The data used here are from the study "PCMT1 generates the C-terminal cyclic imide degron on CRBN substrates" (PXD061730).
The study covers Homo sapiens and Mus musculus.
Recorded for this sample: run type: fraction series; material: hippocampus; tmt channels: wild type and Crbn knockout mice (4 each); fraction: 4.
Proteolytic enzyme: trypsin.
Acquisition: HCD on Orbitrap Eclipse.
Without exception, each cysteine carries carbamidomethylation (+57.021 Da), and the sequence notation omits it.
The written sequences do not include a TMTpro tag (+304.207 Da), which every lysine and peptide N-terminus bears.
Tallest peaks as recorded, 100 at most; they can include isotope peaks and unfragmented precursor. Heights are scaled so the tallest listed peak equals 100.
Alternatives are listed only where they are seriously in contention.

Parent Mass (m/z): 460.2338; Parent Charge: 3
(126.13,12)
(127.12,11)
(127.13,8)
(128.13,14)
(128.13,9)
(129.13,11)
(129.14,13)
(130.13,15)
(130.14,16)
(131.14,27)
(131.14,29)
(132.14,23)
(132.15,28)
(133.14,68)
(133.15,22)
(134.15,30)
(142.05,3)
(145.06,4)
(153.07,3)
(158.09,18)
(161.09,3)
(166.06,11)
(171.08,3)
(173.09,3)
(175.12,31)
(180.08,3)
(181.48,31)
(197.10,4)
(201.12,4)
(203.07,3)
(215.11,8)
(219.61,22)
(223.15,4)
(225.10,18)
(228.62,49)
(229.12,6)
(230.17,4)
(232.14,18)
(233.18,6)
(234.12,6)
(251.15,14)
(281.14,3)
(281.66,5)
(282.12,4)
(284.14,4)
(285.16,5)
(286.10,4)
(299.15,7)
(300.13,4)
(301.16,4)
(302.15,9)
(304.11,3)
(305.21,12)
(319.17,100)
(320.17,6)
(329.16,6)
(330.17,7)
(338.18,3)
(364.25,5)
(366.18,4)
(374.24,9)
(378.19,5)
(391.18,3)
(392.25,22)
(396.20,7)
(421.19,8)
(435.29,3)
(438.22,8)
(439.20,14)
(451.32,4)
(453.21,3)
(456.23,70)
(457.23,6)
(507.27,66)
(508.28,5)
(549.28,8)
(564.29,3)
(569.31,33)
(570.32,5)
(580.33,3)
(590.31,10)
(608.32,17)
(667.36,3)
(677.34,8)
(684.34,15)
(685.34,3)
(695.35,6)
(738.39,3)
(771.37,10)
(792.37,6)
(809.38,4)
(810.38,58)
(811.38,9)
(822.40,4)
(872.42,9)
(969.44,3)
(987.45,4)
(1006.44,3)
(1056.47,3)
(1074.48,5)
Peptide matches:
  SDTSDIHSGR (99%)
Chemical formula: C49[13C]7H92N16[15N]2O22 | Calculated monoisotopic mass: 1377.6809 Da | Precursor error: -1.0 ppm | Explained intensity: 86% | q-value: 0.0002 | Source protein: NEDD4-like E3 ubiquitin-protein ligase WWP1 (Wwp1, Q8BZZ3) | Organism: Mus musculus | Residues whose order the peaks leave open: none
Explained peaks:
126.13,reporter
127.12,reporter
127.13,reporter
128.13,reporter
128.13,reporter
129.13,reporter
129.14,reporter
130.13,reporter
130.14,reporter
131.14,reporter
131.14,reporter
132.14,reporter
132.15,reporter
133.14,reporter
133.15,reporter
134.15,reporter
145.06,int SG
158.09,y1-NH3
175.12,y1
197.10,int HS-CO
201.12,int DI-CO
203.07,int SD
215.11,y2-NH3
219.61,y4-H2O++
223.15,int IH-CO
225.10,int HS
228.62,y4++
229.12,int DI
232.14,y2
251.15,int IH
282.12,int HSG
285.16,y5++
286.10,int DTS-H2O
301.16,y3-H2O
302.15,y3-NH3
304.11,int DTS
305.21,cleaved tag
319.17,y3
320.17,y3 M+1
338.18,int IHS
364.25,a1
366.18,int DIH
392.25,b1
438.22,y4-H2O
439.20,y4-NH3
453.21,int SDIH
456.23,y4
457.23,y4 M+1
507.27,b2
508.28,b2 M+1
569.31,y5
570.32,y5 M+1
580.33,a3
590.31,b3-H2O
608.32,b3
667.36,a4
677.34,b4-H2O
684.34,y6
685.34,y6 M+1
695.35,b4
771.37,y7
792.37,b5-H2O
810.38,b5
811.38,b5 M+1
872.42,y8
969.44,y9-H2O
987.45,y9